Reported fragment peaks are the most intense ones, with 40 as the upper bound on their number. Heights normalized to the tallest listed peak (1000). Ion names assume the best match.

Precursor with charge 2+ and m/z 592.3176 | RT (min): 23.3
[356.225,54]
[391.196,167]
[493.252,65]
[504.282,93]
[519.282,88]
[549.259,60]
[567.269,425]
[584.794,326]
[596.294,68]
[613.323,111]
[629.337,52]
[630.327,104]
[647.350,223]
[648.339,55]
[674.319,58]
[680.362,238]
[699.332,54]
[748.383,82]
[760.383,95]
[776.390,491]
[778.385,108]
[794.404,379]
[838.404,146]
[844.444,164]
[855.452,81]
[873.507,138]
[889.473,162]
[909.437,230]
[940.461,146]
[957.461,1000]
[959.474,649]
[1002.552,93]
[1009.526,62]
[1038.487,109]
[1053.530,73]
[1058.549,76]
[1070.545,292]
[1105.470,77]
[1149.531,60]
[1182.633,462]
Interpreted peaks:
- y4, 567.269
- y5 +I, 680.362
- y6 +N, 794.404
- y7 +Y, 957.461
- y8 +L, 1070.545
- b4, 504.282
- b7 +IKQ, 873.507
- b8 +E, 1002.552
- y4-H2O, 549.259
- y6-H2O, 776.390
- y7-NH3, 940.461
- y8-NH3, 1053.530
- b8-NH3++, 493.252
- NIK internal, 356.225
- LYN internal, 391.196
- YNIK internal, 519.282
Sequence: ILYNIKQEY - 0.99
Modifications: none; Calculated mass: 1182.6285 Da; Mass error: -6.6 ppm; Protein match: Akirin-2 (AKIRIN2, Q53H80); Location: 81-89; Taxon: Homo sapiens; Order not shown by the fragments: K6-Q7

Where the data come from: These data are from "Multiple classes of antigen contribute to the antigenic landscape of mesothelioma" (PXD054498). Source species: Homo sapiens. Sample details: material: pleural effusion cells; clinical group: epithelioid malignant pleural mesothelioma; extract: HLA class I peptides (W6/32 immunoprecipitation). Protease digestion: not performed. Tandem mass spectra were obtained on Bruker Daltonics timsTOF series.